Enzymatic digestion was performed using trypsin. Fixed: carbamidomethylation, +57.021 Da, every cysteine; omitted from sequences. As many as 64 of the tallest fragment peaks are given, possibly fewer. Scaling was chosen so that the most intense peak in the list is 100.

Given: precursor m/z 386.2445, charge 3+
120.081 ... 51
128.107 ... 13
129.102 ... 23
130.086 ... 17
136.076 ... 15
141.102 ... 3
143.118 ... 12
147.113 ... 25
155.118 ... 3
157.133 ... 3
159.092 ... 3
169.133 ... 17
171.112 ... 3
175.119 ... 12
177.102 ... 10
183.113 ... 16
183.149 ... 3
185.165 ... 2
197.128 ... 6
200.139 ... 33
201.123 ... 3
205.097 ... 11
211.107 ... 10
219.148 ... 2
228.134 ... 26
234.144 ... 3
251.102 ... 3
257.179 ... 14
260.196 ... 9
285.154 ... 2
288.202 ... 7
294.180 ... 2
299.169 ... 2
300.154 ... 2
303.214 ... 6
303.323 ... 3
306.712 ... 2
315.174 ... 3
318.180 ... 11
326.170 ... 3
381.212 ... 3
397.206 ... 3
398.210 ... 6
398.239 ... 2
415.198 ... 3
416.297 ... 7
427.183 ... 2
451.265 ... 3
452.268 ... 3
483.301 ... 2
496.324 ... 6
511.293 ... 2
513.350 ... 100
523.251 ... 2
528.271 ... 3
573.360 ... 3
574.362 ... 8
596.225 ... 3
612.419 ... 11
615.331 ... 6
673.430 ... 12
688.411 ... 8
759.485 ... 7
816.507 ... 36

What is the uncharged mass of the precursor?
With 1.00728 as the proton mass, (m/z − 1.00728) × 3 = 1155.712 Da.

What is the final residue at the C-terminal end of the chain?
That is lysine (K).

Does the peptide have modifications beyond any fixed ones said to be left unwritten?
No, none.

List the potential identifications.
LNIGFVPIRK (confident, 99%)

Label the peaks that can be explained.
120.081 imm. F; 129.102 y1-H2O; 130.086 y1-NH3; 143.118 internal-IG-CO; 147.113 y1; 169.133 internal-VP-CO; 171.112 internal-IG; 177.102 internal-GF-CO; 197.128 internal-VP; 200.139 a2; 205.097 internal-GF; 211.107 b2-NH3; 228.134 b2; 257.179 y4++; 285.154 internal-NIG; 303.214 y2; 306.712 y5++; 318.180 internal-IGF; 381.212 b4-NH3; 398.239 b4; 416.297 y3; 496.324 y4-NH3; 513.350 y4; 612.419 y5; 759.485 y6; 816.507 y7